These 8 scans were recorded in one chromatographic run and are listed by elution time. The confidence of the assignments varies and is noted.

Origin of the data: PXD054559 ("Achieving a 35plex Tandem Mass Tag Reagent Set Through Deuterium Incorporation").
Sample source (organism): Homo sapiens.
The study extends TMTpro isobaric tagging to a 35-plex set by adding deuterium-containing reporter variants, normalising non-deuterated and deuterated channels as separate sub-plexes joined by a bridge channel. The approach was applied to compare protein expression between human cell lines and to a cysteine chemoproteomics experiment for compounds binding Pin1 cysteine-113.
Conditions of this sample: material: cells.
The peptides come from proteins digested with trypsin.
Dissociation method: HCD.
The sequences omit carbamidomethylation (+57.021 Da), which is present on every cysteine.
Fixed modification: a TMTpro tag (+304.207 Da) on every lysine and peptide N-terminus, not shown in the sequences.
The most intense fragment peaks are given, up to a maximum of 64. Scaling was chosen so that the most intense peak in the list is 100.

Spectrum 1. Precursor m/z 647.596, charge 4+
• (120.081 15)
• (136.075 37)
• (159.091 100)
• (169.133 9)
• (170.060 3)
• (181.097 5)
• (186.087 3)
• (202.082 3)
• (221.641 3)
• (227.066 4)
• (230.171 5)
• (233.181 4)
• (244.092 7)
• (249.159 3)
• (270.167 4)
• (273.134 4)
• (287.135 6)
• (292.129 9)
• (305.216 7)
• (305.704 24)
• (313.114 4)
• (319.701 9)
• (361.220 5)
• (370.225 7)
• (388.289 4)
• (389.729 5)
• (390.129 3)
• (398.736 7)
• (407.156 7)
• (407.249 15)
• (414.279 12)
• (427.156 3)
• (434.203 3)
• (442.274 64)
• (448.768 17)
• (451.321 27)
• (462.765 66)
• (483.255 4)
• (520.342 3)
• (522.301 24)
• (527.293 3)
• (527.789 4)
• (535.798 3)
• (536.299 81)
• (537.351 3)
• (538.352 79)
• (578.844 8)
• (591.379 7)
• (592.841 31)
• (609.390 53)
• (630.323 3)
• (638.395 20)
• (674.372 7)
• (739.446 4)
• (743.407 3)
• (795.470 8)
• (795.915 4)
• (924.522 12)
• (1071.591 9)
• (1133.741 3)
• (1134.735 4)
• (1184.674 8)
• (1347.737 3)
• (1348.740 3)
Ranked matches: {"HPVTGQFLYQDSNWASK at M+1": "98%"}
Explained intensity: 83% | Cleavages seen: 14 of 16
Fragment annotation: {"451.321": "y(1)", "538.352": "y(2)", "609.390": "y(3)", "795.470": "y(4)", "442.274": "b(1)", "221.641": "b(1)(2+)", "270.167": "b(2)(2+)", "638.395": "b(3)", "319.701": "b(3)(2+)", "739.446": "b(4)", "370.225": "b(4)(2+)", "398.736": "b(5)(2+)", "924.522": "b(6)", "462.765": "b(6)(2+)", "1071.591": "b(7)", "536.299": "b(7)(2+)", "1184.674": "b(8)", "592.841": "b(8)(2+)", "1347.737": "b(9)", "674.372": "b(9)(2+)", "795.915": "b(11)(2+)", "520.342": "y(2)-H2O", "591.379": "y(3)-H2O", "361.220": "b(4)-H2O(2+)", "389.729": "b(5)-H2O(2+)", "527.293": "b(7)-H2O(2+)", "527.789": "b(7)-NH3(2+)", "414.279": "a(1)", "186.087": "int(GQ)", "202.082": "int(SN)", "244.092": "int(QD)", "287.135": "int(TGQ)", "292.129": "int(YQ)", "407.156": "int(YQD)", "434.203": "int(TGQF)", "483.255": "int(PVTGQ)", "630.323": "int(PVTGQF)", "120.081": "F immonium", "136.075": "Y immonium", "159.091": "W immonium", "305.216": "cleaved tag", "1348.740": "b(9) M+1"}

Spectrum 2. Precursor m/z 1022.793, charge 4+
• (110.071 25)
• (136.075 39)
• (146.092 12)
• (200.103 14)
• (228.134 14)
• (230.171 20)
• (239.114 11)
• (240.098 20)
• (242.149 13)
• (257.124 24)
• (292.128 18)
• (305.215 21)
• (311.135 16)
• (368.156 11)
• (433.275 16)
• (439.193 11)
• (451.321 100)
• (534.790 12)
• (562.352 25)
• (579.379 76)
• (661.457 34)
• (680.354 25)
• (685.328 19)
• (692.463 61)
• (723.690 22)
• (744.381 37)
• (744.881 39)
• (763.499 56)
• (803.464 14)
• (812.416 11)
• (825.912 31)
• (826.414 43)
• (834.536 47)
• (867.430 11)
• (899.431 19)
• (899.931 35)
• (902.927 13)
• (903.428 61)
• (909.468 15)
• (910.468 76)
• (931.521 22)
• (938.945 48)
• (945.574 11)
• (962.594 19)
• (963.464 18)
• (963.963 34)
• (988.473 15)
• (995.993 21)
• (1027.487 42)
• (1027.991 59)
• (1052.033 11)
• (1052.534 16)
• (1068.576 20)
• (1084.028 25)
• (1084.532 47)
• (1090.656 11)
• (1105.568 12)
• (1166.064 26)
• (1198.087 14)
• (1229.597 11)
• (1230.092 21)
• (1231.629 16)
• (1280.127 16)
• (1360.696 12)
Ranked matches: {"QLQEQHYQQYM(ox)QQLYQVQLAQQQAALQK at M+1": "95%"}
Explained intensity: 68% | Cleavages seen: 20 of 27
Fragment annotation: {"451.321": "y(1)", "579.379": "y(2)", "692.463": "y(3)", "763.499": "y(4)", "834.536": "y(5)", "962.594": "y(6)", "1090.656": "y(7)", "433.275": "b(1)", "803.464": "b(4)", "931.521": "b(5)", "1068.576": "b(6)", "534.790": "b(6)(2+)", "1231.629": "b(7)", "680.354": "b(8)(2+)", "744.381": "b(9)(2+)", "825.912": "b(10)(2+)", "899.431": "b(11)(2+)", "963.464": "b(12)(2+)", "1027.487": "b(13)(2+)", "1084.028": "b(14)(2+)", "1229.597": "b(16)(2+)", "562.352": "y(2)-NH3", "945.574": "y(6)-NH3", "200.103": "int(AQ)", "228.134": "int(QV)", "242.149": "int(LQ)", "257.124": "int(QQ)", "292.128": "int(YQ)", "110.071": "H immonium", "136.075": "Y immonium", "305.215": "cleaved tag", "744.881": "b(9)(2+) M+1", "826.414": "b(10)(2+) M+1", "899.931": "b(11)(2+) M+1", "963.963": "b(12)(2+) M+1", "1027.991": "b(13)(2+) M+1", "1084.532": "b(14)(2+) M+1", "1230.092": "b(16)(2+) M+1"}

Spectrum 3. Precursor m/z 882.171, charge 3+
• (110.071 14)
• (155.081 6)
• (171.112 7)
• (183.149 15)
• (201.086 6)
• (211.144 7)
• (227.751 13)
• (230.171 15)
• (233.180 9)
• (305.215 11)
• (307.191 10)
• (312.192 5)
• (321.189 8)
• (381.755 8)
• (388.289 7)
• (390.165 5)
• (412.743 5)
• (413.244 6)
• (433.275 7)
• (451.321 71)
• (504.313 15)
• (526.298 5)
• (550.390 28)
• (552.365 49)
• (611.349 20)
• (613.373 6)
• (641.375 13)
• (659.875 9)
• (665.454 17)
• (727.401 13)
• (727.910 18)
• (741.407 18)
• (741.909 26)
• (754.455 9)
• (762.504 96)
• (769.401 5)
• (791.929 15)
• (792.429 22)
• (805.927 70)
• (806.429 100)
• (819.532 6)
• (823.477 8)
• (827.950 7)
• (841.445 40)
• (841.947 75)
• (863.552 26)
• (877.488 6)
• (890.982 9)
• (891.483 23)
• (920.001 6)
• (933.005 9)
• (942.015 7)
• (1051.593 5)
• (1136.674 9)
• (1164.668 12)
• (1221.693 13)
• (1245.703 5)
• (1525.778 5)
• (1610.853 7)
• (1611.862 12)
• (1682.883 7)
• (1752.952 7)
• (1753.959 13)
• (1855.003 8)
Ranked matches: {"LREQYGLGPYEAVTPLTK at M+1": "99%"}
Explained intensity: 70% | Cleavages seen: 12 of 17
Fragment annotation: {"451.321": "y(1)", "552.365": "y(2)", "665.454": "y(3)", "762.504": "y(4)", "381.755": "y(4)(2+)", "863.552": "y(5)", "1051.593": "b(6)", "526.298": "b(6)(2+)", "1164.668": "b(7)", "1221.693": "b(8)", "611.349": "b(8)(2+)", "659.875": "b(9)(2+)", "741.407": "b(10)(2+)", "1610.853": "b(11)", "805.927": "b(11)(2+)", "841.445": "b(12)(2+)", "890.982": "b(13)(2+)", "1136.674": "a(7)", "155.081": "int(GP)", "171.112": "int(GL)", "183.149": "int(PL-CO)", "201.086": "int(EA)", "211.144": "int(PL)", "312.192": "int(TPL)", "390.165": "int(PYE)", "305.215": "cleaved tag", "741.909": "b(10)(2+) M+1", "806.429": "b(11)(2+) M+1", "841.947": "b(12)(2+) M+1", "891.483": "b(13)(2+) M+1", "1611.862": "b(11) M+1"}

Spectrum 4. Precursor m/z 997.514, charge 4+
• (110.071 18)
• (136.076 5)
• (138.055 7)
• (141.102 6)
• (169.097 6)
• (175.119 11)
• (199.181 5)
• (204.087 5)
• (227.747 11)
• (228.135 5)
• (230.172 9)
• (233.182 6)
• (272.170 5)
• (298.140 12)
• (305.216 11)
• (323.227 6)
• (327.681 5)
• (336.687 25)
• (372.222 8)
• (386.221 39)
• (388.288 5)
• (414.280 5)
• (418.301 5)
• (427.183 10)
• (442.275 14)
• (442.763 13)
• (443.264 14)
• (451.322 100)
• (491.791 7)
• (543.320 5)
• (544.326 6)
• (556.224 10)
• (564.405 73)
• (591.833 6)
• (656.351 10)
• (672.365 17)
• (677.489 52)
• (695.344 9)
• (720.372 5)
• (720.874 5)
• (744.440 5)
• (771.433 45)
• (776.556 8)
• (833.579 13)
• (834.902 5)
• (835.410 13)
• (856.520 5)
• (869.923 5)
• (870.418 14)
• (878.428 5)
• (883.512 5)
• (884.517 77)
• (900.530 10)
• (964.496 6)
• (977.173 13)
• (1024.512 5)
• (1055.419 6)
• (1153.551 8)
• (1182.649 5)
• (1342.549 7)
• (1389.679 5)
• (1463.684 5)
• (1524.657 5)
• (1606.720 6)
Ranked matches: {"HTEVLPAEEENDSLGADGTHGAGAMESAAGVLIK at M+2": "90%"}
Explained intensity: 73% | Cleavages seen: 13 of 33
Fragment annotation: {"451.322": "y(1)", "564.405": "y(2)", "677.489": "y(3)", "776.556": "y(4)", "833.579": "y(5)", "442.275": "b(1)", "543.320": "b(2)", "672.365": "b(3)", "336.687": "b(3)(2+)", "771.433": "b(4)", "386.221": "b(4)(2+)", "884.517": "b(5)", "442.763": "b(5)(2+)", "720.372": "b(10)(2+)", "834.902": "b(12)(2+)", "878.428": "b(13)(2+)", "327.681": "b(3)-H2O(2+)", "414.280": "a(1)", "856.520": "a(5)", "141.102": "int(PA-CO)", "169.097": "int(PA)", "228.135": "int(AGV)", "298.140": "int(PAE)", "427.183": "int(PAEE)", "556.224": "int(PAEEE)", "110.071": "H immonium", "305.216": "cleaved tag", "443.264": "b(5)(2+) M+1", "544.326": "b(2) M+1", "720.874": "b(10)(2+) M+1", "835.410": "b(12)(2+) M+1"}

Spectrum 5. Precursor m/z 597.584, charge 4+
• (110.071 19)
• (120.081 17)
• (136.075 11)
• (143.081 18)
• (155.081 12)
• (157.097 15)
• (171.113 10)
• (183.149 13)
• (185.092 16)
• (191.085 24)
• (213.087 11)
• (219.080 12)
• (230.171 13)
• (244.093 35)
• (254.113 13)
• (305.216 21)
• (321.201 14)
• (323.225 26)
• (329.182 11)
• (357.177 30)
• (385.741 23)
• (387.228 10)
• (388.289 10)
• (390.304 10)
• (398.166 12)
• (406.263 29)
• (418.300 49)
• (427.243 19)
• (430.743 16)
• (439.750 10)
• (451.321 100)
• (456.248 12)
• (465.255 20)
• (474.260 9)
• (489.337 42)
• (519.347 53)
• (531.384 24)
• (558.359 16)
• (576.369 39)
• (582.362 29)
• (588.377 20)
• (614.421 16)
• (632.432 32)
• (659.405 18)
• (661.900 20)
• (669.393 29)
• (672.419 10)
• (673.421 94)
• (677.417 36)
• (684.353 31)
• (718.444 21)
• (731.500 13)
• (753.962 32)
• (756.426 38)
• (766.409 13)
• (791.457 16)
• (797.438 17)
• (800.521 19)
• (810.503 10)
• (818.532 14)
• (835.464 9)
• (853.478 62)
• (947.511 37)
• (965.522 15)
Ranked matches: {"LASTNSSVLGADLPSSMK at M+1": "99%"}
Explained intensity: 43% | Cleavages seen: 11 of 17
Fragment annotation: {"451.321": "y(1)", "582.362": "y(2)", "669.393": "y(3)", "756.426": "y(4)", "853.478": "y(5)", "427.243": "y(5)(2+)", "418.300": "b(1)", "489.337": "b(2)", "576.369": "b(3)", "677.417": "b(4)", "791.457": "b(5)", "965.522": "b(7)", "835.464": "y(5)-H2O", "558.359": "b(3)-H2O", "659.405": "b(4)-H2O", "947.511": "b(7)-H2O", "390.304": "a(1)", "244.093": "int(GAD)", "357.177": "int(LGAD)", "305.216": "cleaved tag"}

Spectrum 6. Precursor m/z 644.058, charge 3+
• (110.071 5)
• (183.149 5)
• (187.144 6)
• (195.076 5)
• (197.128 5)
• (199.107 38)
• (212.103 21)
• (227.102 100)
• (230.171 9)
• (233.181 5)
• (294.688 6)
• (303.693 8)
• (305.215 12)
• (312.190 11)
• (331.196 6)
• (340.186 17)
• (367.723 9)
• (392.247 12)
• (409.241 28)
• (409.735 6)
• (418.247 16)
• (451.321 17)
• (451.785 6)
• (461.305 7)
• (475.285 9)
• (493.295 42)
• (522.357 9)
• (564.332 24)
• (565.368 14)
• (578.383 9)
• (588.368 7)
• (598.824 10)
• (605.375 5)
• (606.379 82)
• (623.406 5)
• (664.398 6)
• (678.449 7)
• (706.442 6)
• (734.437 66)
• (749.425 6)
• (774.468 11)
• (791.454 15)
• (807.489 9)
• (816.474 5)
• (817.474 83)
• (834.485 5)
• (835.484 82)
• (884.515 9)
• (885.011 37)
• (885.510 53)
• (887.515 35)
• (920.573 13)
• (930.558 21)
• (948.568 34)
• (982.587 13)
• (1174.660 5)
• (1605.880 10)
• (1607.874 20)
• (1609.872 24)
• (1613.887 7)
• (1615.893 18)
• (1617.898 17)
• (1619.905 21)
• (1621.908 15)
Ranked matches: {"STLQTLPEIVAK with a sodium ion in place of a proton (+21.982 Da); the site is not settled": "90%"}
Fragment annotation: {"451.321": "y(1)", "522.357": "y(2)", "982.587": "y(6)", "392.247": "b(1)", "493.295": "b(2)", "606.379": "b(3)", "734.437": "b(4)", "835.484": "b(5)", "948.568": "b(6)", "475.285": "b(2)-H2O", "588.368": "b(3)-H2O", "817.474": "b(5)-H2O", "930.558": "b(6)-H2O", "578.383": "a(3)", "706.442": "a(4)", "807.489": "a(5)", "920.573": "a(6)", "312.190": "int(TLP)", "305.215": "cleaved tag"}

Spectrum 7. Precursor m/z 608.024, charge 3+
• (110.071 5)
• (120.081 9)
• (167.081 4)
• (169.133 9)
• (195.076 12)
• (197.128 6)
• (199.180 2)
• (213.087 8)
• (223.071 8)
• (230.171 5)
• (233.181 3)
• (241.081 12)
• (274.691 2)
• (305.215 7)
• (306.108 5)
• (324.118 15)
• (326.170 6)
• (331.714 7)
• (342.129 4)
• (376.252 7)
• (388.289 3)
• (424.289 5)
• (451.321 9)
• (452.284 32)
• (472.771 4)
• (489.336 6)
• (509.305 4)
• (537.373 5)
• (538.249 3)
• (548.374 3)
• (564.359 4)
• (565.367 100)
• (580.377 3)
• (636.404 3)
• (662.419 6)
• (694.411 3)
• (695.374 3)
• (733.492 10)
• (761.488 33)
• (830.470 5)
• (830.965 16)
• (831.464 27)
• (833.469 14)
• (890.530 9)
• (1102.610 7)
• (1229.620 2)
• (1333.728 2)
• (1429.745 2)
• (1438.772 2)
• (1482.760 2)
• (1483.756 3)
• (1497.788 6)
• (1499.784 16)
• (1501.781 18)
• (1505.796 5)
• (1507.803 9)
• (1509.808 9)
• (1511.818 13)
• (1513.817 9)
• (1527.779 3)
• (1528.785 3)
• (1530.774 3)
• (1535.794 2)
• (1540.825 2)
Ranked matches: {"ALFLETEQLK, carrying a sodium ion in place of a proton (+21.982 Da) at an undetermined site": "40%"}
Fragment annotation: {"451.321": "y(1)", "472.771": "y(5)(2+)", "1333.728": "y(8)", "376.252": "b(1)", "489.336": "b(2)", "636.404": "b(3)", "120.081": "F immonium", "305.215": "cleaved tag"}

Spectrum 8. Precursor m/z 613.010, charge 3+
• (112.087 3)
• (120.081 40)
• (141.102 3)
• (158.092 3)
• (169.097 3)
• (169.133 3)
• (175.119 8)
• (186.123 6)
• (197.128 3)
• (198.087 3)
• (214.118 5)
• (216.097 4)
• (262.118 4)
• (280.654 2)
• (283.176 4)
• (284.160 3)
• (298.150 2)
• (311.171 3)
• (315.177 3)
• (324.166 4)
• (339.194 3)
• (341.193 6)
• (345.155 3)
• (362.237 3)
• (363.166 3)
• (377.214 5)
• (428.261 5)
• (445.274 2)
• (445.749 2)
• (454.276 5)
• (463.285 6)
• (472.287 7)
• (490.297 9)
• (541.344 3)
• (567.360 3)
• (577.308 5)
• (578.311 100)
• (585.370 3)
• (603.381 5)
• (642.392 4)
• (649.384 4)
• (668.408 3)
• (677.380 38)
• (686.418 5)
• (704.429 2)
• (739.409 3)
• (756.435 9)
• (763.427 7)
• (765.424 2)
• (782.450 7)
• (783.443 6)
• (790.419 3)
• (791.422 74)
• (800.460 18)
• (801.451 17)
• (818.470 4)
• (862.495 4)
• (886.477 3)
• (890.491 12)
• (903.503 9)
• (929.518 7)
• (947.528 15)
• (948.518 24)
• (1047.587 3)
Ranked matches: no peptide assigned